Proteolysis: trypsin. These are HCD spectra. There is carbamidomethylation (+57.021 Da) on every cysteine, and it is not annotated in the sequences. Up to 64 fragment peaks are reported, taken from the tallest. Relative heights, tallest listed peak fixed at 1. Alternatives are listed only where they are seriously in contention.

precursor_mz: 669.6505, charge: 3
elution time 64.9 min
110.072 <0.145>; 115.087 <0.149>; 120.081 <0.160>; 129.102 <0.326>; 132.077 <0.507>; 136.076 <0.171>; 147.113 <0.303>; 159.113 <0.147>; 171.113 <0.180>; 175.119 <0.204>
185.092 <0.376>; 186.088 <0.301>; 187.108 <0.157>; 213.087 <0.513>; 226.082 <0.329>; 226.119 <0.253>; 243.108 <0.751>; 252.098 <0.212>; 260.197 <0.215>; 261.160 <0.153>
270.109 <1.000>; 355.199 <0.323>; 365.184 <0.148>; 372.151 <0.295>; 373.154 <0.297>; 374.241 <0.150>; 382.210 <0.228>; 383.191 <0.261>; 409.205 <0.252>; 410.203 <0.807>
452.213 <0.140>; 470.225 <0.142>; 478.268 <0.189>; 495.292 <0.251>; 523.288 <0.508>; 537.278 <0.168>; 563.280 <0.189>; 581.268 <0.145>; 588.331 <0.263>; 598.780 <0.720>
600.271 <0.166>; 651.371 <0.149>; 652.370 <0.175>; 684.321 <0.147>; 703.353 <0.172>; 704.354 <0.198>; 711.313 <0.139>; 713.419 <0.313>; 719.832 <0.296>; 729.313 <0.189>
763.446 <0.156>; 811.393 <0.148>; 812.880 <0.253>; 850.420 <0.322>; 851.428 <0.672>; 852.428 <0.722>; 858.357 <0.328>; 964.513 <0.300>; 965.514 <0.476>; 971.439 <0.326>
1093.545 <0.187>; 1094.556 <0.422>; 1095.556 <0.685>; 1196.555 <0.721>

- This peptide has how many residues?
  A total of 19 residues.

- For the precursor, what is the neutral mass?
  M = (m/z − 1.00728) × 3 = 2005.930 Da.

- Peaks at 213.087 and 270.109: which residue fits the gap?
  The spacing of 57.022 matches glycine (G), whose residue mass is 57.021.

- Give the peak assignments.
  110.072: H immonium
129.102: y1-H2O
147.113: y1
185.092: a2
213.087: b2
243.108: int(AGN)
252.098: b3-H2O
270.109: b3
355.199: a4
365.184: b4-H2O
383.191: b4
452.213: b5-H2O
470.225: b5
598.780: y10++
600.271: y5
684.321: y12++
711.313: y6-H2O
719.832: y13++
729.313: y6
811.393: b9
812.880: y15++
858.357: y7
971.439: y8
1196.555: y10

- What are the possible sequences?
  1. DPGLSVAGNPQLEEHDNSK 99%

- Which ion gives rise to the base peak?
  m/z: 270.109 | Ion: b3 | Description: the first 3 residues (DPG), charge 1+

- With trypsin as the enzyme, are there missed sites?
  No site was missed.

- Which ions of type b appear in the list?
  b2, b3, b4, b5 and b9.